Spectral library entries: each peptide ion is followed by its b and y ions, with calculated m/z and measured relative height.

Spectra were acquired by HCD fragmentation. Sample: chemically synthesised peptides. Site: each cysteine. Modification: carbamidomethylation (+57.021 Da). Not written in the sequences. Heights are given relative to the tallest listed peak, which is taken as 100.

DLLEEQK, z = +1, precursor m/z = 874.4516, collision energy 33
Peak: 147.113 / 24 y1
Peak: 229.118 / 100 b2
Peak: 275.171 / 56 y2
Peak: 342.202 / 71 b3
Peak: 404.214 / 57 y3
Peak: 471.245 / 48 b4
Peak: 533.257 / 54 y4
Peak: 600.288 / 25 b5
Peak: 646.341 / 26 y5
Peak: 728.346 / 4 b6
Peak: 759.425 / 16 y6

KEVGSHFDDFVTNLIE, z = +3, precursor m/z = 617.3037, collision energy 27
Peak: 148.060 / 100 y1
Peak: 258.145 / 2 b2
Peak: 261.145 / 76 y2
Peak: 357.213 / 3 b3
Peak: 374.229 / 2 y3
Peak: 450.714 / 1 b8++
Peak: 488.271 / 1 y4
Peak: 501.267 / 2 b5
Peak: 508.228 / 5 b9++
Peak: 581.762 / 26 b10++
Peak: 589.319 / 1 y5
Peak: 631.296 / 38 b11++
Peak: 638.326 / 4 b6
Peak: 681.820 / 26 b12++
Peak: 738.841 / 99 b13++
Peak: 747.349 / 1 y13++
Peak: 785.394 / 2 b7
Peak: 795.383 / 59 b14++
Peak: 796.883 / 30 y14++
Peak: 851.925 / 2 b15++
Peak: 900.421 / 1 b8
Peak: 1015.448 / 2 b9
Peak: 1162.516 / 2 b10
Peak: 1261.585 / 1 b11

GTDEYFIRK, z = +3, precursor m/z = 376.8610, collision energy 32
Peak: 147.113 / 36 y1
Peak: 159.076 / 19 b2
Peak: 208.653 / 3 y3++
Peak: 274.103 / 1 b3
Peak: 282.187 / 15 y4++
Peak: 303.214 / 31 y2
Peak: 363.719 / 21 y5++
Peak: 416.298 / 68 y3
Peak: 428.240 / 13 y6++
Peak: 485.753 / 12 y7++
Peak: 491.735 / 1 b8++
Peak: 536.277 / 1 y8++
Peak: 563.366 / 100 y4
Peak: 726.430 / 61 y5
Peak: 855.472 / 3 y6
Peak: 970.499 / 1 y7

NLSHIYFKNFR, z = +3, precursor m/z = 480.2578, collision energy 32
Peak: 175.119 / 23 y1
Peak: 228.134 / 15 b2
Peak: 282.666 / 7 y4++
Peak: 322.187 / 12 y2
Peak: 356.200 / 7 y5++
Peak: 436.230 / 66 y3
Peak: 437.732 / 10 y6++
Peak: 438.224 / 7 b7++
Peak: 452.225 / 9 b4
Peak: 494.274 / 14 y7++
Peak: 559.293 / 2 b9++
Peak: 562.804 / 37 y8++
Peak: 564.325 / 43 y4
Peak: 606.320 / 67 y9++
Peak: 662.862 / 10 y10++
Peak: 711.394 / 41 y5
Peak: 728.373 / 4 b6
Peak: 874.457 / 100 y6
Peak: 987.541 / 60 y7

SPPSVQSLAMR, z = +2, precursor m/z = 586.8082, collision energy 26
Peak: 175.119 / 2 y1
Peak: 185.092 / 52 b2
Peak: 282.145 / 6 b3
Peak: 306.159 / 2 y2
Peak: 353.189 / 1 y6++
Peak: 369.177 / 4 b4
Peak: 377.197 / 4 y3
Peak: 402.723 / 1 y7++
Peak: 446.239 / 1 y8++
Peak: 468.245 / 5 b5
Peak: 490.281 / 2 y4
Peak: 494.766 / 58 y9++
Peak: 543.292 / 65 y10++
Peak: 577.313 / 11 y5
Peak: 596.304 / 4 b6
Peak: 683.336 / 1 b7
Peak: 705.371 / 18 y6
Peak: 796.420 / 1 b8
Peak: 804.440 / 7 y7
Peak: 867.457 / 1 b9
Peak: 891.472 / 12 y8
Peak: 988.524 / 100 y9
Peak: 998.498 / 1 b10
Peak: 1085.577 / 1 y10

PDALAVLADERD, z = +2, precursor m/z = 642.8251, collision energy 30
Peak: 134.045 / 1 y1
Peak: 213.087 / 41 b2
Peak: 284.124 / 100 b3
Peak: 290.146 / 6 y2
Peak: 397.208 / 33 b4
Peak: 409.206 / 1 y7++
Peak: 419.188 / 43 y3
Peak: 468.245 / 39 b5
Peak: 534.215 / 12 y4
Peak: 567.314 / 21 b6
Peak: 576.306 / 2 b11++
Peak: 605.253 / 33 y5
Peak: 680.398 / 5 b7
Peak: 718.337 / 55 y6
Peak: 751.435 / 1 b8
Peak: 817.405 / 50 y7
Peak: 866.462 / 2 b9
Peak: 888.442 / 63 y8
Peak: 1001.526 / 16 y9
Peak: 1072.563 / 15 y10
Peak: 1187.590 / 11 y11

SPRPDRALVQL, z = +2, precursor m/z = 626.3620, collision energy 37
Peak: 132.102 / 10 y1
Peak: 185.092 / 11 b2
Peak: 260.160 / 19 y2
Peak: 341.193 / 37 b3
Peak: 355.191 / 22 b6++
Peak: 390.709 / 8 b7++
Peak: 447.251 / 23 b8++
Peak: 496.785 / 28 b9++
Peak: 534.320 / 11 y9++
Peak: 553.273 / 44 b5
Peak: 560.815 / 38 b10++
Peak: 582.846 / 21 y10++
Peak: 699.451 / 44 y6
Peak: 814.478 / 3 y7
Peak: 893.495 / 4 b8
Peak: 911.531 / 100 y8

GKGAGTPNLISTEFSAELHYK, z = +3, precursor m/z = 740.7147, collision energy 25
Peak: 147.113 / 28 y1
Peak: 186.124 / 46 b2
Peak: 285.156 / 9 b7++
Peak: 310.176 / 14 y2
Peak: 398.719 / 34 b9++
Peak: 447.235 / 29 y3
Peak: 455.261 / 18 b10++
Peak: 472.251 / 36 b6
Peak: 498.777 / 15 b11++
Peak: 560.319 / 14 y4
Peak: 562.275 / 11 y9++
Peak: 612.798 / 18 y10++
Peak: 613.822 / 13 b13++
Peak: 656.314 / 36 y11++
Peak: 683.347 / 41 b8
Peak: 687.357 / 12 b14++
Peak: 689.362 / 29 y5
Peak: 712.856 / 44 y12++
Peak: 730.873 / 51 b15++
Peak: 760.399 / 42 y6
Peak: 796.431 / 70 b9
Peak: 847.431 / 70 y7
Peak: 874.946 / 39 y15++
Peak: 909.515 / 26 b10
Peak: 953.981 / 15 y17++
Peak: 989.499 / 28 y18++
Peak: 994.499 / 100 y8
Peak: 1018.010 / 50 y19++
Peak: 1123.542 / 19 y9
Peak: 1224.589 / 22 y10
Peak: 1226.638 / 18 b13
Peak: 1311.622 / 75 y11

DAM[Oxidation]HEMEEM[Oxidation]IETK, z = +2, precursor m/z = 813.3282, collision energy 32
Peak: 147.113 / 43 y1
Peak: 187.071 / 27 b2
Peak: 248.160 / 100 y2
Peak: 334.107 / 21 b3
Peak: 377.203 / 27 y3
Peak: 471.166 / 23 b4
Peak: 490.287 / 12 y4
Peak: 495.171 / 9 b8++
Peak: 568.688 / 12 b9++
Peak: 600.208 / 40 b5
Peak: 637.323 / 10 y5
Peak: 646.779 / 43 y10++
Peak: 720.296 / 12 y11++
Peak: 731.249 / 18 b6
Peak: 755.815 / 6 y12++
Peak: 766.365 / 14 y6
Peak: 860.291 / 20 b7
Peak: 895.408 / 15 y7
Peak: 989.334 / 28 b8
Peak: 1026.448 / 24 y8
Peak: 1136.369 / 19 b9
Peak: 1155.491 / 29 y9
Peak: 1292.550 / 17 y10
Peak: 1378.496 / 6 b11